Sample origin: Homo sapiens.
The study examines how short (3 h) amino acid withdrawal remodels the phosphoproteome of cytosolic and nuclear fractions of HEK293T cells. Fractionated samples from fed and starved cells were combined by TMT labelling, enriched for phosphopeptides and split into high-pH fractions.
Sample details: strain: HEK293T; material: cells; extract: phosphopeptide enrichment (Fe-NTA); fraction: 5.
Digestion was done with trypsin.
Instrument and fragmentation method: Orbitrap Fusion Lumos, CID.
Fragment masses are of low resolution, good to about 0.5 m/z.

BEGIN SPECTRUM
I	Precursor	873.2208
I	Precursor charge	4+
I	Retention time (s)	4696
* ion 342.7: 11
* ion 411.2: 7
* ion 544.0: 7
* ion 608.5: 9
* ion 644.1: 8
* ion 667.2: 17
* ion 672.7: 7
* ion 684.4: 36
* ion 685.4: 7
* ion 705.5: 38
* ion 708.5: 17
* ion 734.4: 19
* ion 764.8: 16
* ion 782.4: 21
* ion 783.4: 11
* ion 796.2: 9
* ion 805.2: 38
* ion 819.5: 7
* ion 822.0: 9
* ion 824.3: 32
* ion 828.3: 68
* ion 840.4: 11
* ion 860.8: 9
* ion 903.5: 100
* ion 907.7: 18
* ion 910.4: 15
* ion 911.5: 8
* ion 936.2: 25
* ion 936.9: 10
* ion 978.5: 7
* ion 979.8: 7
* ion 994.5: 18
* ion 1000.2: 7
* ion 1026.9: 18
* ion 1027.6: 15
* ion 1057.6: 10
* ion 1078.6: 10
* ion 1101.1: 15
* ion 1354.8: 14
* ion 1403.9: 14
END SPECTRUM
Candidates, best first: {"[TMT6plex]-GK[TMT6plex]EELAEAEIIK[TMT6plex]DSPDS[Phospho]PEPPNK[TMT6plex]": 0.80, "[TMT6plex]-GK[TMT6plex]EELAEAEIIK[TMT6plex]DS[Phospho]PDSPEPPNK[TMT6plex]": 0.15}
Too few site-determining ions to place the modification firmly.
Protein's organism: Homo sapiens
Ion assignments, taking the likeliest candidate: 342.7 y4 2+ | 544.0 b6 2+ | 608.5 b7 2+ | 644.1 b8 2+ | 667.2 b12 3+ | 684.4 y4 | 685.4 y4 M+1 | 705.5 b13 3+ | 708.5 b9 2+ | 764.8 b10 2+ | 805.2 b16 3+ | 828.3 b17-H3PO4 3+ | 860.8 b17 3+ or b18-H3PO4 3+ | 903.5 b19-H3PO4 3+ | 910.4 y6 | 911.5 y6 M+1 | 936.2 b19 3+ or b20-H3PO4 3+ | 1000.2 b12 2+ | 1057.6 b13 2+ | 1101.1 b14 2+ | 1354.8 b19-H3PO4 2+ | 1403.9 b19 2+